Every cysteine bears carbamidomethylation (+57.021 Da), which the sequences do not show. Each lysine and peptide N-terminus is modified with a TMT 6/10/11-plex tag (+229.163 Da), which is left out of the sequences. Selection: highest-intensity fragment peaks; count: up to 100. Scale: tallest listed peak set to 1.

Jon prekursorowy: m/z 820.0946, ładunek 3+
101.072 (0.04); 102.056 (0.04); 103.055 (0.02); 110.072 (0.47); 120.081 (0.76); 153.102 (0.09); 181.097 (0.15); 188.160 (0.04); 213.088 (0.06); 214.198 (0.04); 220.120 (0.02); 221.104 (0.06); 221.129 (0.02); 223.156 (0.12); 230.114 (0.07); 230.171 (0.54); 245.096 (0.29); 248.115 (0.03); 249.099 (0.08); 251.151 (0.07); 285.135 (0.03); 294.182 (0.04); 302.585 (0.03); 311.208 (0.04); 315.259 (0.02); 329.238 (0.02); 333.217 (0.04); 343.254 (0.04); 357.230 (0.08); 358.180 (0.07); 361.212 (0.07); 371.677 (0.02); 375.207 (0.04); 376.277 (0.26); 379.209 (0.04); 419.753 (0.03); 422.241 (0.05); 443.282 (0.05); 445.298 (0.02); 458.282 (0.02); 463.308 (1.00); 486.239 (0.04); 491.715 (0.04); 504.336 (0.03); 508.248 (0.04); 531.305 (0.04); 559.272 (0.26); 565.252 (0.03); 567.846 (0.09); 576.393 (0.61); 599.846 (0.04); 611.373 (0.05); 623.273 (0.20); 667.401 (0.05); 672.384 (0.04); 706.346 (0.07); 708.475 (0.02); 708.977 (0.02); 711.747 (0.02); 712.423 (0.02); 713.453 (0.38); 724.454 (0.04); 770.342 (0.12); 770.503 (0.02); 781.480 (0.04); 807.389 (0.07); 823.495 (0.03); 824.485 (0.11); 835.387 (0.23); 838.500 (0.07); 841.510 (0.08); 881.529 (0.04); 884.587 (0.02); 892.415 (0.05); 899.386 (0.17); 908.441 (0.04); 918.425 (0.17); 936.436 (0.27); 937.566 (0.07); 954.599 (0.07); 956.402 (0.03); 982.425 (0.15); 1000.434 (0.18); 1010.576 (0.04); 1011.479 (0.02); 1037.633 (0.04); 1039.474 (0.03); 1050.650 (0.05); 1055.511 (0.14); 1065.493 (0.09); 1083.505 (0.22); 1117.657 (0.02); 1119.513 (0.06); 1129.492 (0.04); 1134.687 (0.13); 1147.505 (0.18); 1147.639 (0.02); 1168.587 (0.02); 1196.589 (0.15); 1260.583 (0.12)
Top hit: MM[+15.9949]DFETFLPM[+15.9949]LQHISK, probability 95%
PTMs: oxidation on M2 and oxidation on M10
Mass error: +4.4 ppm
Matched intensity: 77%
Cleavages seen: 14 of 15
Precursor neutral mass: 2457.262 Da
Stretches of unproven order: P9-M10
Peak assignments:
y2	463.308
immonium F	120.081
y3	576.393
intact tag	230.171
immonium H	110.072
y4	713.453
PM[+15.9949] internal	245.096
b6-64	936.436
b3-64	559.272
y1	376.277
b5-64	835.387
b7-64	1083.505
b3	623.273
b6	1000.434
b7	1147.505
b5	899.386
b8-64	1196.589
b6-18	982.425
y8-64	1134.687
y2-18^2	223.156
b4	770.342
b8	1260.583
y5-17	824.485
y8-64^2	567.846
y5	841.510
y4^2	357.230
b1	361.212
y6	954.599
LPM[+15.9949] internal	358.180
HI internal	251.151
b4-64	706.346
y6-17	937.566
a7	1119.513
y7-64	1037.633
PM[+15.9949]LQ internal	486.239
b7-18	1129.492
a1	333.217
immonium Q	101.072
immonium E	102.056
b2	508.248
LQH internal	379.209
y8^2	599.846
y5-18	823.495
y2-18	445.298

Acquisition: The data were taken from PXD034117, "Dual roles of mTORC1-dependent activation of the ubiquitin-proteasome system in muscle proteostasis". Sample from Mus musculus. Protein cleavage by trypsin. Data were collected on Q Exactive HF.